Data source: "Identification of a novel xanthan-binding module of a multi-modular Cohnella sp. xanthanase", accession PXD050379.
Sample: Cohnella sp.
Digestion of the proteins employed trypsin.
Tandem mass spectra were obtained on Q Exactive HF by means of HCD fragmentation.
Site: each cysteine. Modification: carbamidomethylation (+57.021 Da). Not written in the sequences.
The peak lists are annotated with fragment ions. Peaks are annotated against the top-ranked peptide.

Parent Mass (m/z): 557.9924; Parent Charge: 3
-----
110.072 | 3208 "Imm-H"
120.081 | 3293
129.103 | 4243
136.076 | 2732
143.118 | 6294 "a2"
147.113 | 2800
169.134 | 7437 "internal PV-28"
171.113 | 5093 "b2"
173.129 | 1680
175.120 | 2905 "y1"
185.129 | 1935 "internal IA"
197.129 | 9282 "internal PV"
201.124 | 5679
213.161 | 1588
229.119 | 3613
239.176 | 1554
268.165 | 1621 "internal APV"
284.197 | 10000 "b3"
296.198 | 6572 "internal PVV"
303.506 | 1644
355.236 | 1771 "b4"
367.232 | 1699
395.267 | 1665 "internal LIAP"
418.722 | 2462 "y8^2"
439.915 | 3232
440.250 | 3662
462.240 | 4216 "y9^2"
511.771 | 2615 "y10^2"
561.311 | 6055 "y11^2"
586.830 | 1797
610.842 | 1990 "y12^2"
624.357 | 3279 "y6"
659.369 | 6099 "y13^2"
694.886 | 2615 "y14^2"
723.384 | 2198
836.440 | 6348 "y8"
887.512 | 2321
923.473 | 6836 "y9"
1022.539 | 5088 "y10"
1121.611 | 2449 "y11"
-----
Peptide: GLIAPVVVSPDHGGVVR
Posterior probability: 0.99
Mods: none
Formula: C75H126N22O21
Mass error: +5.1 ppm
Share of listed intensity explained: 71%
Protein match: Ribose-phosphate pyrophosphokinase (prs, A0ABT6TRF6)
Position in protein: 163-179
Precursor neutral mass: 1670.955 Da